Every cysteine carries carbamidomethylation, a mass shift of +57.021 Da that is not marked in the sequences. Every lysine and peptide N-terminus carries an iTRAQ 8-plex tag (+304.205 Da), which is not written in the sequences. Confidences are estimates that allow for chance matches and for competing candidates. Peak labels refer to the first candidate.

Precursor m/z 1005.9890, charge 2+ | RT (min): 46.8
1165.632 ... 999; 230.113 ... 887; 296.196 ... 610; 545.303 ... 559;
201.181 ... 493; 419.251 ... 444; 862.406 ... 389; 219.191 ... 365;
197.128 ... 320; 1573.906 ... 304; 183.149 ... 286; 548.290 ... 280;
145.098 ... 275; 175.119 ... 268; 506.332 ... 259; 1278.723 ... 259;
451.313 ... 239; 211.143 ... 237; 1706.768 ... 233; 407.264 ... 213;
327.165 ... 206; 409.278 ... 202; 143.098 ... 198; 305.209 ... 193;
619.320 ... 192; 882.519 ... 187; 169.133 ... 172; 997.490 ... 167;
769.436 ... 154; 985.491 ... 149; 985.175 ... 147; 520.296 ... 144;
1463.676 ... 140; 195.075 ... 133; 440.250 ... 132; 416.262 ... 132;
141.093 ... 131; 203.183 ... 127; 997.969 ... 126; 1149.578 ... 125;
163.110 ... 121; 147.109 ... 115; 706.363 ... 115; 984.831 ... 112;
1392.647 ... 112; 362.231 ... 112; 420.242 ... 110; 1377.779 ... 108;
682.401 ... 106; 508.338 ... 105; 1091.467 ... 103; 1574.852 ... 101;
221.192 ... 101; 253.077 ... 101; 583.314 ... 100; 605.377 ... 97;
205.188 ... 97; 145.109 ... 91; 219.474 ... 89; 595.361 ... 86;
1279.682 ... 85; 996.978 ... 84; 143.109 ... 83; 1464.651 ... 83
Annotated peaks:
- y1, 175.119
- y4, 416.262
- y5, 545.303
- y8, 862.406
- y10, 1091.467
- y13, 1392.647
- y14, 1463.676
- b1, 419.251
- b2, 548.290
- b4, 706.363
- b8, 1149.578
- a2, 520.296
- precursor-H2O++, 996.978
- precursor-NH3++, 997.490
Match: NEASTLNDMADELAGR, secure, 99%
Modified residues: only the fixed ones | Molecular formula: C74[13C]7H135N24[15N]O32S | Monoisotopic mass: 2009.9631 Da | Intensity explained: 23% | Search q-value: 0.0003 | Measured neutral mass: 2009.963 Da

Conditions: Derived from Penaeus vannamei. Sample conditions: material: hepatopancreas; treatment: white spot syndrome virus infection; time: 12 h post infection. Enzyme used for proteolysis: trypsin. Instrument of acquisition: Q Exactive HF.